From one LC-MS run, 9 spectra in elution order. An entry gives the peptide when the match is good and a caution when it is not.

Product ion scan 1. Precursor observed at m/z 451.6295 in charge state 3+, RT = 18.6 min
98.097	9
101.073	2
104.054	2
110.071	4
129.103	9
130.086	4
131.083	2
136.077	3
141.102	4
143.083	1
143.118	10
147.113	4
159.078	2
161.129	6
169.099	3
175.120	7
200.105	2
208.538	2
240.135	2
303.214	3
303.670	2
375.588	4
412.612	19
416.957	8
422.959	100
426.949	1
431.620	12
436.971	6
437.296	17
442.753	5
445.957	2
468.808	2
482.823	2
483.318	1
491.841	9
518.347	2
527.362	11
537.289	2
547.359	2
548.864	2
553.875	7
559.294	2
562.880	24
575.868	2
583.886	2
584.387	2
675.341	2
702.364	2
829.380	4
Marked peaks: none made
Leading candidate: not identified

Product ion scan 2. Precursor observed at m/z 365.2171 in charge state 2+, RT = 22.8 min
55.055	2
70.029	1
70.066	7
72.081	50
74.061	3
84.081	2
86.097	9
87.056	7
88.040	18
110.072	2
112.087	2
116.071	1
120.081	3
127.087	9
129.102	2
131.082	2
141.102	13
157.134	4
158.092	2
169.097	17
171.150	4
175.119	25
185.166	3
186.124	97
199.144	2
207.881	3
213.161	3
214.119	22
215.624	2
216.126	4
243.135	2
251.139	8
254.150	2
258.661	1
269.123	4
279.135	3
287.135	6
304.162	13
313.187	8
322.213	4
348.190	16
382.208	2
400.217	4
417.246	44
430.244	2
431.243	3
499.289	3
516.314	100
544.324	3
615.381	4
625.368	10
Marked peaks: none made
Leading candidate: unidentified

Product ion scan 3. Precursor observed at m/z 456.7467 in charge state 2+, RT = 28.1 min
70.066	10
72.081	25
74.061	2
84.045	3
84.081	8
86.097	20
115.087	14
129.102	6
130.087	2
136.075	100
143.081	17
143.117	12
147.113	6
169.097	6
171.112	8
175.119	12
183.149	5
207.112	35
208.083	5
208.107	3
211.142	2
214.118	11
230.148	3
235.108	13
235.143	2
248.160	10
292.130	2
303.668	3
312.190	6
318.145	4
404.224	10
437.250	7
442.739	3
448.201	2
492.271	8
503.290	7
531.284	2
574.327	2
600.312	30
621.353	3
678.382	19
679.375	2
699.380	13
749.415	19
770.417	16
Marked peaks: immonium Y = 136.075 | a2 = 207.112 | immonium L/I = 86.097 | y7 = 749.415 | y6 = 678.382 | b2 = 235.108 | immonium P = 70.066 | y2 = 248.160 | immonium K-NH3 = 84.081 | y1-H2O = 129.102 | y1 = 147.113 | internal-PIT = 312.190 | internal-PI-CO = 183.149 | internal-GYP = 318.145 | y5 = 621.353 | y2-H2O = 230.148 | internal-PI = 211.142 | y1-NH3 = 130.087 | b3 = 292.130 | immonium T = 74.061
Leading candidate: YAGYPITK
Confidence: 0.80

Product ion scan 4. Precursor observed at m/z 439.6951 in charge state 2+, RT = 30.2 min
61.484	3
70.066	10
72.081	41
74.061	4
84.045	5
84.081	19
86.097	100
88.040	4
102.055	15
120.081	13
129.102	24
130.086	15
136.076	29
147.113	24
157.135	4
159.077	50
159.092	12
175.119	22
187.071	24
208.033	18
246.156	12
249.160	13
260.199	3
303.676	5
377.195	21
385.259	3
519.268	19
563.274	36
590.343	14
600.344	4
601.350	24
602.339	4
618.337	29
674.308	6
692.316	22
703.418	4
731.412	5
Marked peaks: a2 = 159.077 | y4 = 563.274 | b2 = 187.071 | y1 = 175.119 | y5 = 692.316 | y3 = 377.195 | immonium E = 102.055 | immonium W = 159.092 | y2 = 246.156 | y5-H2O = 674.308 | immonium E-H2O = 84.045 | a1 = 88.040
Leading candidate: DAEWMAR
Confidence: 0.90
Modifications: none; Bond coverage: 5 of 6; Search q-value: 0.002

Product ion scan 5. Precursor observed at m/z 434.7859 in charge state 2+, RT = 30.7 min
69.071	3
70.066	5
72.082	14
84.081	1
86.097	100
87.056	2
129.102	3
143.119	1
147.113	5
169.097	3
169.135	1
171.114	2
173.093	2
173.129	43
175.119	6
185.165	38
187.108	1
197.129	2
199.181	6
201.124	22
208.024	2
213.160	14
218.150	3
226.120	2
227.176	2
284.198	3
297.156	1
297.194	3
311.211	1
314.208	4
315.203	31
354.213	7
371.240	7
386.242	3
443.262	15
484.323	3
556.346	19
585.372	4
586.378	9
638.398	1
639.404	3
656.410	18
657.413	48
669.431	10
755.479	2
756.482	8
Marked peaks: immonium L/I = 86.097 | a2 = 185.165 | y6 = 656.410 | b2 = 213.160 | immonium V = 72.082 | y3-NH3 = 354.213 | y3 = 371.240 | y1 = 175.119 | immonium P = 70.066 | y5 = 585.372 | b3 = 284.198 | y4 = 484.323 | internal-PV = 197.129 | internal-VA = 171.114 | internal-AT = 173.093 | y7 = 755.479 | internal-VA-CO = 143.119 | internal-PV-CO = 169.135 | y6-H2O = 638.398
Leading candidate: IVATIPVR
Confidence: 0.95
Modifications: none; Bond coverage: 6 of 7; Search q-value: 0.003
Likely also present: SLILGAPAK, 2+, precursor 435.28. Ions: y1 = 147.113 | b2 = 201.124 | y2 = 218.150 | b3 = 314.208 | y3 = 315.203 | y4 = 386.242 | y5 = 443.262 | y6 = 556.346 | y7 = 669.431

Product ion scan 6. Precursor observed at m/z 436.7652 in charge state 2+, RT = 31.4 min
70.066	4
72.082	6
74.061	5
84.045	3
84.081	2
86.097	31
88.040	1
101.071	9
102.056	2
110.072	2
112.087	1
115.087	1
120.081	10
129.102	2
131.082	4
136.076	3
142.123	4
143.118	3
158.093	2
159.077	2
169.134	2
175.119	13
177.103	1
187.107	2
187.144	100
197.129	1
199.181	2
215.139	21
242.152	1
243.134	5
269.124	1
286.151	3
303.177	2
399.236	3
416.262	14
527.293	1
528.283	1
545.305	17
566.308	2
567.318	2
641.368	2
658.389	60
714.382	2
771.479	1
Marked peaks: a2 = 187.144 | y5 = 658.389 | immonium L/I = 86.097 | b2 = 215.139 | y4 = 545.305 | y3 = 416.262 | y1 = 175.119 | immonium Q = 101.071 | internal-LE = 243.134 | a1 = 74.061 | y2-NH3 = 286.151 | y3-NH3 = 399.236 | immonium E-H2O = 84.045 | y2 = 303.177 | y1-NH3 = 158.093 | y5-NH3 = 641.368 | immonium E = 102.056 | internal-LQ = 242.152 | b2-H2O = 197.129 | y6 = 771.479 | y4-H2O = 527.293 | y4-NH3 = 528.283 | immonium R-NH3 = 112.087
Leading candidate: TILELQR
Confidence: 0.95
Modifications: none; Bond coverage: 6 of 6; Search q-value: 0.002

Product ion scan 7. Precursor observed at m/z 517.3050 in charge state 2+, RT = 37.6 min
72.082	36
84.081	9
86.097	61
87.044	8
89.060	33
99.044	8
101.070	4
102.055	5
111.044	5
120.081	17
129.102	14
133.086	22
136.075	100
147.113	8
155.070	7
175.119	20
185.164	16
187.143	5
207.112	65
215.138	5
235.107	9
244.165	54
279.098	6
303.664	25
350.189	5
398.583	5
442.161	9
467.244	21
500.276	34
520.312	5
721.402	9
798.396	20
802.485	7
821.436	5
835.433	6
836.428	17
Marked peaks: none made
Leading candidate: none found

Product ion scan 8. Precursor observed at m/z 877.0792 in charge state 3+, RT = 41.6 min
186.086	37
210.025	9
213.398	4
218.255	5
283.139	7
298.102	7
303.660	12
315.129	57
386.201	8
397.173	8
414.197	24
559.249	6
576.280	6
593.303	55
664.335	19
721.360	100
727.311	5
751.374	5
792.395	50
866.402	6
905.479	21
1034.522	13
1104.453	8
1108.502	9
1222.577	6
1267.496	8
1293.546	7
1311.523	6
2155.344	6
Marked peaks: none made
Leading candidate: unidentified

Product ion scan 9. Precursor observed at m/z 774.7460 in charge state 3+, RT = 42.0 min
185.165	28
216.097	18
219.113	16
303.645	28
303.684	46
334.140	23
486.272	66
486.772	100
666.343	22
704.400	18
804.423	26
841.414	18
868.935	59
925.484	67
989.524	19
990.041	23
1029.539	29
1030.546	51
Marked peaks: none made
Leading candidate: none found

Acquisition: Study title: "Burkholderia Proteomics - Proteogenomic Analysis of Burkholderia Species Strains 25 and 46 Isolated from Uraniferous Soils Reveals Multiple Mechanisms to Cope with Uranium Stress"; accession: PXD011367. Taxon: Burkholderia sp. H5.7(2011). Two Burkholderia strains isolated from uranium-contaminated soil were grown in microcosms with or without uranyl nitrate to study how they cope with uranium stress. Cell proteomes from treated and untreated cultures at day 1, the time of maximum uranium depletion, were compared by label-free shotgun proteomics alongside genome sequencing. Cell pellets lysed in SDS buffer with freeze-thaw and bead beating; SDS-PAGE lanes cut into four sections, in-gel trypsin digestion; nanoLC C18 60 min gradient, Q Exactive HF data-dependent MS/MS; three technical replicates. Recorded for this sample: strain: SRS-46; genome: SAMN08567954; material: cells; treatment: untreated (no uranium); dose: 0 µM uranium; time: 1 day; medium: 4 M medium with 0.04% yeast extract. Protease used: trypsin.